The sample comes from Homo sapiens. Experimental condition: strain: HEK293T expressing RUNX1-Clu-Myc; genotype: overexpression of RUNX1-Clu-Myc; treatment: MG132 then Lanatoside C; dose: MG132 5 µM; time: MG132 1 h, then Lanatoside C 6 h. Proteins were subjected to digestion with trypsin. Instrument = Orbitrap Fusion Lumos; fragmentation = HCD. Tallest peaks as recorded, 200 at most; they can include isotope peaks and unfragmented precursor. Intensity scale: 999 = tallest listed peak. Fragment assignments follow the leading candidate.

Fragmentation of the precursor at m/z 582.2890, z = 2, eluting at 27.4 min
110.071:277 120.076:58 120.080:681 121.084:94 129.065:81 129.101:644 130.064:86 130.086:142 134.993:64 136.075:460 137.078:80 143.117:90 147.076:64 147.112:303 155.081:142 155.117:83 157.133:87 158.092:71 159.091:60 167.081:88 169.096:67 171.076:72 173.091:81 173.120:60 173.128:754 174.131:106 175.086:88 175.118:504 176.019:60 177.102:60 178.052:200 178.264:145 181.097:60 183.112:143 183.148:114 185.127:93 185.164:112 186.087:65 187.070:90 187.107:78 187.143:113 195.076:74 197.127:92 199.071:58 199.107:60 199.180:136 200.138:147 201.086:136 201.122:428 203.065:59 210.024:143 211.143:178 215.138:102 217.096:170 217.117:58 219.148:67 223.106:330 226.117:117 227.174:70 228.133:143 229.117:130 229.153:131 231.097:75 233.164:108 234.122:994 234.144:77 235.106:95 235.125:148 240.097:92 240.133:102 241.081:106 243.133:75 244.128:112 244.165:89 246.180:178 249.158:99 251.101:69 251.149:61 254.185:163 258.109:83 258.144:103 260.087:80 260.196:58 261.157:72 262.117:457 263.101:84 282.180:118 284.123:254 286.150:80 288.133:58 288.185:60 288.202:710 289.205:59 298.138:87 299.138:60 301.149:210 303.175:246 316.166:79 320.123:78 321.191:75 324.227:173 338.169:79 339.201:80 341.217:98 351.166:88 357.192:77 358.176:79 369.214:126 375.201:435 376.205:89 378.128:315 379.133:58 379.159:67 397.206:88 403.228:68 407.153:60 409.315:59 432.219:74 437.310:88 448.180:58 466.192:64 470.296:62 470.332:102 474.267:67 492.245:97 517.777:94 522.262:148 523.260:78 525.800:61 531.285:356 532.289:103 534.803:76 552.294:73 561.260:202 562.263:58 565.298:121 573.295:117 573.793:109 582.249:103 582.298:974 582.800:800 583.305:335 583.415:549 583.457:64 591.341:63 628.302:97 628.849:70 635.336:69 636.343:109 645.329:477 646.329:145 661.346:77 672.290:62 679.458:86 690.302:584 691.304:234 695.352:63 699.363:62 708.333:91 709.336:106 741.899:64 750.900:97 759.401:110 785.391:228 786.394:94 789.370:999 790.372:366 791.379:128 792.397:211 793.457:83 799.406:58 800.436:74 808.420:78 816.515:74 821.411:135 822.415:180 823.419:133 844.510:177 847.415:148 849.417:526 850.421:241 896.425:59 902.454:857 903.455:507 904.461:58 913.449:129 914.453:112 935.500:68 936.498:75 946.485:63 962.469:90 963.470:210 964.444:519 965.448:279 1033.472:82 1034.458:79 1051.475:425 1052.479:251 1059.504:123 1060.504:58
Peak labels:
120.08,imm(F)
121.08,imm(F) isotope
158.09,y1-NH3+
175.12,y1+
234.12,a2+
235.13,a2+ isotope
262.12,b2+
286.15,y2-NH3+
303.18,y2+
357.19,b3-H2O+
358.18,b3-NH3+
375.20,b3+
376.21,b3+ isotope
432.22,y3+
474.27,b4+
561.26,y4+
562.26,y4+ isotope
672.29,y5-H2O+
690.30,y5+
691.30,y5+ isotope
789.37,y6+
790.37,y6+ isotope
791.38,y6+ 2nd isotope
902.45,y7+
903.46,y7+ isotope
904.46,y7+ 2nd isotope
Assignment: NFLVEEEQR
Reliability: near certain, 99%
Molecular formula: C50H78N14O18
Precursor error: +1.4 ppm
Share of listed intensity explained: 25%
Bonds covered: 7 of 8
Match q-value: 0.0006
Protein: E3 ubiquitin-protein ligase TRIM21 (TRIM21, P19474)
Location: 187-195